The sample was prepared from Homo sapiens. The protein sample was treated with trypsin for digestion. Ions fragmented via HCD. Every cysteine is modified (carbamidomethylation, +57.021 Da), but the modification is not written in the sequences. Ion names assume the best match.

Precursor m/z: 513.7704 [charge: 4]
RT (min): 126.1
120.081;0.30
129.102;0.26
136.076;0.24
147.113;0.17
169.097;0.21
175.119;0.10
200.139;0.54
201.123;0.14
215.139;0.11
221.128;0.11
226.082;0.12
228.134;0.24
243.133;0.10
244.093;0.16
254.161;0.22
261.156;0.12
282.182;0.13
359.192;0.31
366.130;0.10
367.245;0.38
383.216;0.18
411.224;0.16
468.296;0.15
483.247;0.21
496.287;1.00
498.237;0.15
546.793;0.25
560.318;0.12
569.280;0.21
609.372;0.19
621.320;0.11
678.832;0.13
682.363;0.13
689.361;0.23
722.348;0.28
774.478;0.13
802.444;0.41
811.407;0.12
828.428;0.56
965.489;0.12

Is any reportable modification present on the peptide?
Negative.

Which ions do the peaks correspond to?
y1 147.113, y3 359.192, y7 828.428, y8 965.489, y8^2 483.247, y10^2 621.320, y11^2 678.832, y12^2 722.348, b2 254.161, b3 367.245, b4 496.287, b5 609.372, y1-H2O 129.102, y7-NH3 811.407, b3-H2O^2 175.119, a4 468.296, int(LS) 201.123, int(IE-CO) 215.139, int(IE) 243.133, int(SDY) 366.130, Imm-Y 136.076

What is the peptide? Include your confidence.
RPIELSDYIHPVCLPDK (confident, 99%)

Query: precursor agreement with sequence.
Against the calculated m/z of 513.7700, the error is +0.7 ppm.

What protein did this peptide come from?
Prothrombin (F2, P00735, Bos taurus), residues 473 to 489.